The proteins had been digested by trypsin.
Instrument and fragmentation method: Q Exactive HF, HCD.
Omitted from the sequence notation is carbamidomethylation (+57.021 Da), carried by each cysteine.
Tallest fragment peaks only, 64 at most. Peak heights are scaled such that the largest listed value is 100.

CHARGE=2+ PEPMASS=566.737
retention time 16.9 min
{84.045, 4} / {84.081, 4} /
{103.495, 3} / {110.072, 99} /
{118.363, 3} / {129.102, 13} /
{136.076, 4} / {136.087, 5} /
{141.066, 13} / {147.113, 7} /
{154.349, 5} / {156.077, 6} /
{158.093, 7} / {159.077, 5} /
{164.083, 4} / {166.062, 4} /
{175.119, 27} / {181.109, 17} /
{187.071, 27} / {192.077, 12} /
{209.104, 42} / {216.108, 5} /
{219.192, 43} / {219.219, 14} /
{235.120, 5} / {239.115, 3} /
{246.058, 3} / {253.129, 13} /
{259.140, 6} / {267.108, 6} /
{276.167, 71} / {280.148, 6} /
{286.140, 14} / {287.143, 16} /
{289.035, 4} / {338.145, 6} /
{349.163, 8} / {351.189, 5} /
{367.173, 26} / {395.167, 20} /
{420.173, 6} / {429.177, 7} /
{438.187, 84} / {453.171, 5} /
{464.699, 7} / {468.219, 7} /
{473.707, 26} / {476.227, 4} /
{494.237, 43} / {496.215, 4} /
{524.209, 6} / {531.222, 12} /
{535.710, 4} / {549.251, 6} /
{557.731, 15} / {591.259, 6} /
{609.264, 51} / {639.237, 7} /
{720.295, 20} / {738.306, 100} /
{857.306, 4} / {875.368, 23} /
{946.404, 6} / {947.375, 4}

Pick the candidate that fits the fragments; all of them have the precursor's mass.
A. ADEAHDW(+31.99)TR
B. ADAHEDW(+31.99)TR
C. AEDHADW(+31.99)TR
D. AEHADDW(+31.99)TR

Choice B, ADAHEDW(+31.99)TR. Tally of matched b and y ions: 11 for A, 15 for B, 9 for C and 9 for D.

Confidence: highly likely, 90%
Fragment matches:
* 84.045 = imm E-H2O
* 110.072 = imm H
* 158.093 = y1-NH3
* 159.077 = a2
* 175.119 = y1
* 181.109 = internal AH-CO
* 187.071 = b2
* 209.104 = internal AH
* 239.115 = internal HE-CO
* 259.140 = y2-NH3
* 267.108 = internal HE
* 276.167 = y2
* 338.145 = internal AHE
* 367.173 = a4
* 395.167 = b4
* 429.177 = y6-H2O²⁺
* 438.187 = y6²⁺
* 453.171 = internal DAHE
* 464.699 = y7-H2O²⁺
* 473.707 = y7²⁺
* 476.227 = y3-H2O
* 494.237 = y3
* 496.215 = a5
* 524.209 = b5
* 531.222 = y8²⁺
* 557.731 = precursor-H2O²⁺
* 591.259 = y4-H2O
* 609.264 = y4
* 639.237 = b6
* 720.295 = y5-H2O
* 738.306 = y5
* 857.306 = b7
* 875.368 = y6
* 946.404 = y7